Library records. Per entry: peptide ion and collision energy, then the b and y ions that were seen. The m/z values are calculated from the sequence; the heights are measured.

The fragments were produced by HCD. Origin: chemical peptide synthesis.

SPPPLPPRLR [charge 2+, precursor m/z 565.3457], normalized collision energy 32
175.119 40 y1+
185.092 43 b2+
282.145 13 b3+
288.203 3 y2+
319.708 4 y5++
424.777 14 y7++
473.303 100 y8++
492.282 7 b5+
521.830 45 y9++
541.357 2 y4+
638.410 20 y5+
848.547 39 y7+
945.599 67 y8+

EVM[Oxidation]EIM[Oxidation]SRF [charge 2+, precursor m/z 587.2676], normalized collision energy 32
166.086 12 y1+
229.118 14 b2+
322.187 10 y2+
335.173 5 y5++
376.154 12 b3+
409.219 50 y3+
473.212 21 y7++
556.255 100 y4+
669.339 67 y5+
798.381 86 y6+
945.417 31 y7+

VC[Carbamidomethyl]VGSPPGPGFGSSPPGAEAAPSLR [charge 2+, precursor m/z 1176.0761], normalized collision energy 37
175.119 19 y1+
260.106 40 b2+
288.203 4 y2+
359.175 9 b3+
375.235 2 y3+
416.196 4 b4+
472.288 50 y4+
503.228 2 b5+
543.325 15 y5+
576.804 1 y12++
600.281 4 b6+
614.362 29 y6+
697.334 7 b7+
722.365 1 y15++
743.405 8 y7+
754.355 4 b8+
799.402 10 y17++
814.442 4 y8+
827.913 5 y18++
851.408 1 b9+
871.463 8 y9+
876.439 21 y19++
924.966 100 y20++
968.516 19 y10+
1055.498 1 b11+
1065.569 74 y11+
1152.601 18 y12+
1239.633 10 y13+
1296.654 28 y14+
1443.723 5 y15+
1500.744 4 y16+
1597.797 12 y17+
1654.818 9 y18+
1751.871 14 y19+
1848.924 6 y20+
1935.956 1 y21+
1992.977 1 y22+

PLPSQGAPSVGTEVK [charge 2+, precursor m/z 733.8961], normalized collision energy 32
147.113 11 y1+
211.144 20 b2+
246.181 11 y2+
408.727 3 y8++
476.271 3 y4+
533.293 15 y5+
536.785 7 y11++
628.828 96 y13++
632.361 7 y6+
651.346 3 b7+
685.370 10 y14++
719.393 3 y7+
816.446 100 y8+
887.483 10 y9+
944.505 58 y10+
1072.563 12 y11+
1159.595 26 y12+
1256.648 45 y13+

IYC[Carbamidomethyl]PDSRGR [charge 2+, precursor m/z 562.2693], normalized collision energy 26
175.119 12 y1+
238.140 39 y4++
277.155 39 b2+
344.180 39 y6++
424.196 100 y7++
437.185 80 b3+
475.274 94 y4+
505.727 76 y8++
649.265 40 b5+
687.353 58 y6+
847.384 50 y7+